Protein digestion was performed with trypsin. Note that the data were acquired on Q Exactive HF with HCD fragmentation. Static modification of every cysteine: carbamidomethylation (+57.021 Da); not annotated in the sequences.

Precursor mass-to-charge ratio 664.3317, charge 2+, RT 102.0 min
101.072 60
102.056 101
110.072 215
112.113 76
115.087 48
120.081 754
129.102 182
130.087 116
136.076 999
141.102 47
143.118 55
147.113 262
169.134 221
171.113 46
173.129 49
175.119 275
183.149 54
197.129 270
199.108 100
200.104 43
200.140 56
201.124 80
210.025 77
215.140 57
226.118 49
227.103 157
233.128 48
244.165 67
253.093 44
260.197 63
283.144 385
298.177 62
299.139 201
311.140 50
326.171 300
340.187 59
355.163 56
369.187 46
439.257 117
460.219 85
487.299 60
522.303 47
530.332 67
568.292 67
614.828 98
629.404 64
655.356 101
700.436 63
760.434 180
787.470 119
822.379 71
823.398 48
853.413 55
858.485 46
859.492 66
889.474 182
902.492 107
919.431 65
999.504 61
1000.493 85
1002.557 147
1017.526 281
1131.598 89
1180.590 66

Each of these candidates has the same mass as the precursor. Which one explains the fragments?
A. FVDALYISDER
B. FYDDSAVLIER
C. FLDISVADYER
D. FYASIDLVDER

B.

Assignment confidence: 99%
Assigned peaks: 102.056 immonium E, 120.081 immonium F, 136.076 immonium Y, 143.118 int AV-28, 171.113 int AV, 175.119 y1, 283.144 a2, 311.140 b2, 530.332 y4, 629.404 y5, 700.436 y6, 787.470 y7, 902.492 y8, 1000.493 y9-17, 1017.526 y9, 1180.590 y10